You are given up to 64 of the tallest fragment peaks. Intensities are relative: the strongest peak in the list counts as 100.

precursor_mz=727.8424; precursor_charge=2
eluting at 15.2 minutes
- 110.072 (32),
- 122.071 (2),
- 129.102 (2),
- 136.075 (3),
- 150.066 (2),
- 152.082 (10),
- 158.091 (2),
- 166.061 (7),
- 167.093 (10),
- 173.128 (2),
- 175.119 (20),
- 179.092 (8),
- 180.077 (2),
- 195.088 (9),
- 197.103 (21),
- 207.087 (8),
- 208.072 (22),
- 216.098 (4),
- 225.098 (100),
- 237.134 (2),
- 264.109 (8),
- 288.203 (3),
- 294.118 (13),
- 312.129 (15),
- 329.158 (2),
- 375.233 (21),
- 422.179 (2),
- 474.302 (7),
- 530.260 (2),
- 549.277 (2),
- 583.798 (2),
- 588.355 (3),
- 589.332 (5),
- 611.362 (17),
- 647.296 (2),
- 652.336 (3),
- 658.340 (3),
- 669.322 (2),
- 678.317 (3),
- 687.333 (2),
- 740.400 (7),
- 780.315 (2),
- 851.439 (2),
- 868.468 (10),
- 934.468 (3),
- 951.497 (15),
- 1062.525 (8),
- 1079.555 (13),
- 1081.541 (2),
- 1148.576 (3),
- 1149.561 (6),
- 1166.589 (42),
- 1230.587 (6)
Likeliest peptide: SHSQM(+15.99)QEHVSLR
Probability: 0.99
Modified residues: oxidation on M5
Molecular formula: C58H95N21O21S
Calculated monoisotopic mass: 1453.6732 Da
Mass error: -2.0 ppm
Intensity explained: 71%
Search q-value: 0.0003
Species: Homo sapiens
Observed mass: 1453.670 Da
Cleavage: one end was not made by the enzyme
Fragment assignments:
mz,ion
110.072,imm H
158.091,y(1)-NH3+
175.119,y(1)+
197.103,a(2)+
207.087,b(2)-H2O+
216.098,int(SQ)
225.098,b(2)+
237.134,int(HV)
288.203,y(2)+
294.118,b(3)-H2O+
312.129,b(3)+
375.233,y(3)+
422.179,b(4)-H2O+
474.302,y(4)+
611.362,y(5)+
740.400,y(6)+
851.439,y(7)-NH3+
868.468,y(7)+
951.497,y(8)-CH4SO+
1079.555,y(9)-CH4SO+
1166.589,y(10)-CH4SO+
1230.587,y(10)+

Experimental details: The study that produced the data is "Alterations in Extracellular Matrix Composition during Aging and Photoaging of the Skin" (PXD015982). The sample was obtained from Homo sapiens. Sample details: material: skin, forearm (sun-exposed). Enzyme used for proteolysis: trypsin. These spectra were measured on LTQ Orbitrap Velos.